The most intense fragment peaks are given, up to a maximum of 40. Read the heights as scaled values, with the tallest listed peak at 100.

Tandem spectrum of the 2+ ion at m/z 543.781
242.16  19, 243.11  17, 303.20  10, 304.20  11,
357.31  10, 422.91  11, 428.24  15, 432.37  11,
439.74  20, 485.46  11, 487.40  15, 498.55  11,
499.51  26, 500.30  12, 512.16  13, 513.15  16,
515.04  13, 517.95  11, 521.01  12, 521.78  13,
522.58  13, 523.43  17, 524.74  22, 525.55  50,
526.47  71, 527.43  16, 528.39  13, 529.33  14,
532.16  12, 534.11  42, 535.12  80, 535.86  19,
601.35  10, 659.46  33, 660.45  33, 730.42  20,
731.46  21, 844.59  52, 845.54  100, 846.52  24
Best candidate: LQ[Deamidated]NALNEQR
Probability correct: 0.65
Other possibilities: LQN[Deamidated]ALNEQR (0.30)
The doubt is over which residue is modified.
Protein's organism: Homo sapiens
What each peak is (top candidate): 303.20 y2+; 432.37 y3+; 659.46 y5+; 730.42 y6+; 844.59 y7+; 422.91 y7++; 487.40 y8++; 243.11 b2+; 428.24 b4+; 535.12 parent-H2O++

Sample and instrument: Taxonomy: Homo sapiens. The study maps proteins bound to the long non-coding RNA TUG1 in HEK293T cells by CRISPR-guided proximity biotinylation (CARPID) followed by quantitative mass spectrometry, under normal conditions and after camptothecin treatment. MALAT1-targeted CARPID serves as a specificity comparison. CARPID: dCasRx-guided biotin ligase labelling of lncRNA-proximal proteins in HEK293T cells, streptavidin enrichment of biotinylated proteins, digestion and quantitative LC-MS/MS. Recorded for this sample: strain: HEK293T; material: cells; treatment: bait: MALAT1-targeting guide RNA; method: CARPID proximity labelling, LC-MS/MS. The protein sample was treated with trypsin for digestion. Fragment masses are of low resolution, good to about 0.5 m/z.